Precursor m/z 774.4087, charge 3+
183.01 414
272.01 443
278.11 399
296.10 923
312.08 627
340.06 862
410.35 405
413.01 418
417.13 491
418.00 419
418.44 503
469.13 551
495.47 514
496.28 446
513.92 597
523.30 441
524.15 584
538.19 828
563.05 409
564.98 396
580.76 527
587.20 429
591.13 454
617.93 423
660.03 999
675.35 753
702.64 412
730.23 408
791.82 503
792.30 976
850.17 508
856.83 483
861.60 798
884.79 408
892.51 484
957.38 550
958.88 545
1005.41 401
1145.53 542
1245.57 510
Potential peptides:
1. (-17.03)-QSPLEALQNLVQNLDEKDRK - probable
Modified residues: cyclisation to pyroglutamate on the N-terminus
Share of listed intensity explained: 23%
Backbone bonds with an ion: 6 of 19
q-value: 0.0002
From protein: FIST C-domain domain-containing protein (Tery_3390, Q10Z33)
Protein's organism: Trichodesmium erythraeum
Observed mass: 2320.204 Da
Order not shown by the fragments: Q1-P3, L7-V11, Q12-D15, E16-K20
Fragment matches: {"y(5)": 675.35, "y(9)": 1145.53, "y(14)(2+)": 856.83, "y(15)(2+)": 892.51, "y(16)(2+)": 957.38, "b(3)": 296.10, "b(5)": 538.19, "b(3)-H2O": 278.11}

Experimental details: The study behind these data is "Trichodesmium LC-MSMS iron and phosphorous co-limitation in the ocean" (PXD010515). The sample material stems from Trichodesmium erythraeum IMS101. Conditions of this sample: strain: IMS101. The enzyme used for digestion was trypsin. The instrument in this experiment was Orbitrap Fusion. Fragment masses are of low resolution, good to about 0.5 m/z.